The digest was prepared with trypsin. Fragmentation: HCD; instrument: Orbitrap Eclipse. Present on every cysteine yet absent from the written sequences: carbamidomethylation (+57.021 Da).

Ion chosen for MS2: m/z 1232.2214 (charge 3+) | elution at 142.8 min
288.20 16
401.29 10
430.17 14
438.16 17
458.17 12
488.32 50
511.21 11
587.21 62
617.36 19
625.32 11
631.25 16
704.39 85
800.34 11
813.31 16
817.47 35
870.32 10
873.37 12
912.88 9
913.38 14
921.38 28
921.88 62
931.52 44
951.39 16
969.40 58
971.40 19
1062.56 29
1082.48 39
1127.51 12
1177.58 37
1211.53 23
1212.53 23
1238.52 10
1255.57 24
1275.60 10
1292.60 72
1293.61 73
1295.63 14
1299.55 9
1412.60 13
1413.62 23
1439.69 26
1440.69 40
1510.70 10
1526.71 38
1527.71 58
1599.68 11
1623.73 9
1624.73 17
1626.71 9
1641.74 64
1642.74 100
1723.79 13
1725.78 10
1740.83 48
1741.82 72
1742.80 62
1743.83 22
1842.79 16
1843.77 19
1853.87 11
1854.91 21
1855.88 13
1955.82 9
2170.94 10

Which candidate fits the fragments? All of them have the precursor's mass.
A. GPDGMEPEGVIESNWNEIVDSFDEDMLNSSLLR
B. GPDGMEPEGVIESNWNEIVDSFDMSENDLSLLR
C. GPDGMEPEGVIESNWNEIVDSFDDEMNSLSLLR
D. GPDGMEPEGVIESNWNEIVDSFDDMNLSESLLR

Candidate D: GPDGMEPEGVIESNWNEIVDSFDDMNLSESLLR. The counts of b and y ions that match are 18 for A, 18 for B, 19 for C and 23 for D.

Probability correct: 99%
Assignments: 288.20 = y2+ | 401.29 = y3+ | 430.17 = a5+ | 458.17 = b5+ | 488.32 = y4+ | 587.21 = b6+ | 617.36 = y5+ | 625.32 = internal-PEGVIE | 704.39 = y6+ | 813.31 = b8+ | 817.47 = y7+ | 870.32 = b9+ | 931.52 = y8+ | 951.39 = b10-H2O+ | 969.40 = b10+ | 1062.56 = y9+ | 1082.48 = b11+ | 1177.58 = y10+ | 1211.53 = b12+ | 1212.53 = b12+ M+1 | 1275.60 = y11-NH3+ | 1292.60 = y11+ | 1293.61 = y11+ M+1 | 1412.60 = b14+ | 1439.69 = y12+ | 1440.69 = y12+ M+1 | 1526.71 = y13+ | 1527.71 = y13+ M+1 | 1623.73 = y14-H2O+ | 1624.73 = y14-NH3+ | 1641.74 = y14+ | 1642.74 = y14+ M+1 | 1723.79 = y15-NH3+ | 1740.83 = y15+ | 1853.87 = y16+